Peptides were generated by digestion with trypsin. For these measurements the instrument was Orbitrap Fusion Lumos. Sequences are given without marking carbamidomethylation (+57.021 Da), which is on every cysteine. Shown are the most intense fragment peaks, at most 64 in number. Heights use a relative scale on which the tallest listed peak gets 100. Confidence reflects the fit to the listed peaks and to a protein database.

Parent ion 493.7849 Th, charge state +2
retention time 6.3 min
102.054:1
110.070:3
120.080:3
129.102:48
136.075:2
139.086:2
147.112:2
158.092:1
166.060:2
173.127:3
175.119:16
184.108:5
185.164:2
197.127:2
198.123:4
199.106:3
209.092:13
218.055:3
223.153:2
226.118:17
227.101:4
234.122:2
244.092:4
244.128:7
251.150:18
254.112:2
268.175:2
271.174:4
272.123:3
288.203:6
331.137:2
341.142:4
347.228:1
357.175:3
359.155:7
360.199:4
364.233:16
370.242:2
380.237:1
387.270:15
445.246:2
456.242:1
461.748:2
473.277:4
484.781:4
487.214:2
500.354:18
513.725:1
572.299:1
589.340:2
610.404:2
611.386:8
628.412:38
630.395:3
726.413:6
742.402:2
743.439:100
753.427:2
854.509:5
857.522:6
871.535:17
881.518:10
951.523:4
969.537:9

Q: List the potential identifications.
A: DKDQLVLR - secure, 99%

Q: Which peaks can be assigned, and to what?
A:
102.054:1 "?"
110.070:3 "?"
120.080:3 "?"
129.102:48 "?"
136.075:2 "?"
139.086:2 "?"
147.112:2 "?"
158.092:1 "y1-NH3+"
166.060:2 "?"
173.127:3 "?"
175.119:16 "y1+"
184.108:5 "?"
185.164:2 "?"
197.127:2 "?"
198.123:4 "?"
199.106:3 "?"
209.092:13 "?"
218.055:3 "?"
223.153:2 "?"
226.118:17 "b2-H2O+"
227.101:4 "b2-NH3+"
234.122:2 "?"
244.092:4 "int DQ"
244.128:7 "b2+"
251.150:18 "?"
254.112:2 "?"
268.175:2 "?"
271.174:4 "y2-NH3+"
272.123:3 "?"
288.203:6 "y2+"
331.137:2 "?"
341.142:4 "b3-H2O+"
347.228:1 "?"
357.175:3 "int DQL"
359.155:7 "b3+"
360.199:4 "?"
364.233:16 "?"
370.242:2 "y3-NH3+"
380.237:1 "?"
387.270:15 "y3+"
445.246:2 "?"
456.242:1 "int DQLV"
461.748:2 "?"
473.277:4 "?"
484.781:4 "precursor-H2O++"
487.214:2 "b4+"
500.354:18 "y4+"
513.725:1 "?"
572.299:1 "?"
589.340:2 "?"
610.404:2 "?"
611.386:8 "y5-NH3+"
628.412:38 "y5+"
630.395:3 "?"
726.413:6 "y6-NH3+"
742.402:2 "?"
743.439:100 "y6+"
753.427:2 "?"
854.509:5 "y7-NH3+"
857.522:6 "?"
871.535:17 "y7+"
881.518:10 "?"
951.523:4 "?"
969.537:9 "?"

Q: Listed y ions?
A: y1, y2, y3, y4, y5, y6 and y7.